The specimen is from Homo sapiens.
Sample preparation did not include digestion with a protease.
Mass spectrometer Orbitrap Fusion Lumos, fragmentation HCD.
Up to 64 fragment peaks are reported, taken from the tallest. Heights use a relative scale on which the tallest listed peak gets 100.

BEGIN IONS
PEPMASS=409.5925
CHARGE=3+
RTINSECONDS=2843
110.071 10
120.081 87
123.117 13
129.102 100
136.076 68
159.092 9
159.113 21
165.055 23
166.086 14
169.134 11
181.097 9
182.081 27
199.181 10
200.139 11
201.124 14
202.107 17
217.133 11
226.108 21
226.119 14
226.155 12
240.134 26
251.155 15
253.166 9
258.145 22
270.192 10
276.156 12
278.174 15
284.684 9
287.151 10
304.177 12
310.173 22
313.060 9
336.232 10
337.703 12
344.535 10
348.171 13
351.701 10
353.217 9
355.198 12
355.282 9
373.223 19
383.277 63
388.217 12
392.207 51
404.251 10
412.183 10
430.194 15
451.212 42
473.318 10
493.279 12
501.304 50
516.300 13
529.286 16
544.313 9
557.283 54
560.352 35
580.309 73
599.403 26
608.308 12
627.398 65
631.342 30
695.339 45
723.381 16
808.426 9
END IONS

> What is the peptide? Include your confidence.
* RLIPFVPKEK	0.99

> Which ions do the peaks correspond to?
| m/z | ion |
|---|---|
| 120.081 | imm(F) |
| 129.102 | y(1)-H2O |
| 251.155 | y(4)++ |
| 253.166 | b(2)-NH3 |
| 258.145 | y(2)-H2O |
| 270.192 | b(2) |
| 276.156 | y(2) |
| 355.198 | int. PKE |
| 355.282 | a(3) |
| 383.277 | b(3) |
| 404.251 | y(3) |
| 501.304 | y(4) |
| 599.403 | a(5) |
| 627.398 | b(5) |

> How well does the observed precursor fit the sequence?
By calculation the m/z is 409.5922, which means an error of +0.8 ppm.

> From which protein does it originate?
HHIP-like protein 1 (HHIPL1, Q96JK4), residues 596 to 605.